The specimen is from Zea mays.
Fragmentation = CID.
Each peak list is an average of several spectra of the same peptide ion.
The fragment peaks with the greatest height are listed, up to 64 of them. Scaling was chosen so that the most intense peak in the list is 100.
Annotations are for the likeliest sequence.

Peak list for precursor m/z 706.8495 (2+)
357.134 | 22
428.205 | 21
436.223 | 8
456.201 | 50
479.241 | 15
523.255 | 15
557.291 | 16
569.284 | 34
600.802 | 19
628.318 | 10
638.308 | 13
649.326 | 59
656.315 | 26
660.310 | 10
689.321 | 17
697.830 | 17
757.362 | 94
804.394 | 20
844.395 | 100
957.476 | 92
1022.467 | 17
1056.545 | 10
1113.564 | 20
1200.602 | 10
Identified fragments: y7 = 844.40, y6 = 757.36, y8 = 957.48, y12^2+ = 649.33, b5 = 456.20, b6 = 569.28, b7 = 656.32, b4 = 357.13, a5 = 428.21, y10 = 1113.56, y11^2+ = 600.80, precursor-H2O^2+ = 697.83, y10^2+ = 557.29, y8^2+ = 479.24, y4 = 523.26, b7-H2O = 638.31, y11 = 1200.60, y5 = 660.31, a7 = 628.32, y9 = 1056.55, y3 = 436.22
Best hit: DPSGVLSPHSFNR
Conf.: 99%
Competing matches: -
Calculated monoisotopic mass: 1411.6844 Da; Explained intensity: 92%; Bonds covered: 10 of 12; Order not shown by the fragments: F11-R13